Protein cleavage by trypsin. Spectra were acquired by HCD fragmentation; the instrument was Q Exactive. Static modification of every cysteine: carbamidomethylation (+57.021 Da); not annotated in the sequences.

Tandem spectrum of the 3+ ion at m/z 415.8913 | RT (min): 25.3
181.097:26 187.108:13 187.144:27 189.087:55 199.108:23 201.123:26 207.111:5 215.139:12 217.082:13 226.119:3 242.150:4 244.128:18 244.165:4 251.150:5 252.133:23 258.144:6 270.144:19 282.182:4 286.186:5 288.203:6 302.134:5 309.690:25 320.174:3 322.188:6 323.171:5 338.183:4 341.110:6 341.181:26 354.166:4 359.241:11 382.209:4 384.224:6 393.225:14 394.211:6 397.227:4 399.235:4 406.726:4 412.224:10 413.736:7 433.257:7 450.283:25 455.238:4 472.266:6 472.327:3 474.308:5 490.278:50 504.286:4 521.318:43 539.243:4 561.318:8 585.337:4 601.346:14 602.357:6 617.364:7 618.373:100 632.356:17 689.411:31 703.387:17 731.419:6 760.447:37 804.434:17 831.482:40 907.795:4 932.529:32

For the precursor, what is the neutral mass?
Neutral mass: 1244.652 Da; formula: (m/z − 1.00728) × 3.

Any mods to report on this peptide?
Modifications to report: none.

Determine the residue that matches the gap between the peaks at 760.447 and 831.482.
The gap is 71.035, which matches alanine (A), residue mass 71.037.

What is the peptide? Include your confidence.
DTPTAAAPAFRK (confidence 99%)

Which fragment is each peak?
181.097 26 internal TP-H2O
187.108 13 unknown
187.144 27 unknown
189.087 55 a2
199.108 23 internal TP
201.123 26 unknown
207.111 5 unknown
215.139 12 unknown
217.082 13 b2
226.119 3 internal TAA-H2O
242.150 4 unknown
244.128 18 internal TAA
244.165 4 unknown
251.150 5 unknown
252.133 23 internal PTA-H2O
258.144 6 unknown
270.144 19 internal PTA
282.182 4 unknown
286.186 5 y2-NH3
288.203 6 unknown
302.134 5 unknown
309.690 25 y5^2+
320.174 3 unknown
322.188 6 unknown
323.171 5 unknown
338.183 4 unknown
341.110 6 unknown
341.181 26 internal PTAA
354.166 4 unknown
359.241 11 unknown
382.209 4 unknown
384.224 6 unknown
393.225 14 unknown
394.211 6 unknown
397.227 4 unknown
399.235 4 unknown
406.726 4 unknown
412.224 10 unknown
413.736 7 unknown
433.257 7 y3-NH3
450.283 25 y3
455.238 4 unknown
472.266 6 internal PAFR
472.327 3 unknown
474.308 5 unknown
490.278 50 unknown
504.286 4 unknown
521.318 43 y4
539.243 4 b6-H2O
561.318 8 unknown
585.337 4 unknown
601.346 14 y5-NH3
602.357 6 unknown
617.364 7 unknown
618.373 100 y5
632.356 17 unknown
689.411 31 y6
703.387 17 unknown
731.419 6 unknown
760.447 37 y7
804.434 17 unknown
831.482 40 y8
907.795 4 unknown
932.529 32 y9